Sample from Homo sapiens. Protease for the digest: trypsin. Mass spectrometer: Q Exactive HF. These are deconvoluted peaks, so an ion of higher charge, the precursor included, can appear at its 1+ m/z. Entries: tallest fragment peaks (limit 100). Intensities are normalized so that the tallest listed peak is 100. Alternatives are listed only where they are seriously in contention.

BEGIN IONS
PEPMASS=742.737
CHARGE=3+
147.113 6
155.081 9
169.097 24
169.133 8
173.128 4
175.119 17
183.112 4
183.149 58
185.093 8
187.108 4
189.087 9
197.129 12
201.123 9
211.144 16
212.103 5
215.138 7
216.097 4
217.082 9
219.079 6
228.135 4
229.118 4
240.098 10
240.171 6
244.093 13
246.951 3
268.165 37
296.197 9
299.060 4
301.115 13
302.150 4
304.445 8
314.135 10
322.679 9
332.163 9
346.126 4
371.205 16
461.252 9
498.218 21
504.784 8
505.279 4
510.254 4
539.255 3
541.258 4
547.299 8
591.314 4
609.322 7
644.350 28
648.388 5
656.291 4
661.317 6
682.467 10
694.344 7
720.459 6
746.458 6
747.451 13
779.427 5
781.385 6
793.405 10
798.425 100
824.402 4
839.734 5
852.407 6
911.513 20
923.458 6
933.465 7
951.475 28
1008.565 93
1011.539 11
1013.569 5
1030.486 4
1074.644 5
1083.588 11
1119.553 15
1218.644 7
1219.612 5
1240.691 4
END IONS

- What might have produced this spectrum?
  ASPSPTDPVVPAVPIGPPPAGFR - 99%

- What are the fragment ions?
  155.08 = int GP, 169.10 = int PA, 169.13 = int PV-CO, 175.12 = y1, 183.15 = int PI-CO, 185.09 = int SP, 189.09 = int TD-CO, 197.13 = int PV, 211.14 = int PI, 217.08 = int TD, 228.14 = a3, 268.17 = int VPA, 296.20 = int PVV, 314.14 = int PTD, 322.68 = y6^2, 371.21 = y7^2, 498.22 = int PSPTD, 504.78 = y10^2, 510.25 = int PTDPV, 541.26 = b6, 547.30 = y5, 609.32 = int PTDPVV, 644.35 = y6, 656.29 = b7, 798.43 = y8, 852.41 = b9, 911.51 = y9, 933.47 = b10-H2O, 951.48 = b10, 1008.57 = y10, 1119.55 = b12, 1218.64 = b13

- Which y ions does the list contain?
  y1, y5, y6, y7, y8, y9 and y10.

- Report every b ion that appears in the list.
  b6, b7, b9, b10, b12 and b13.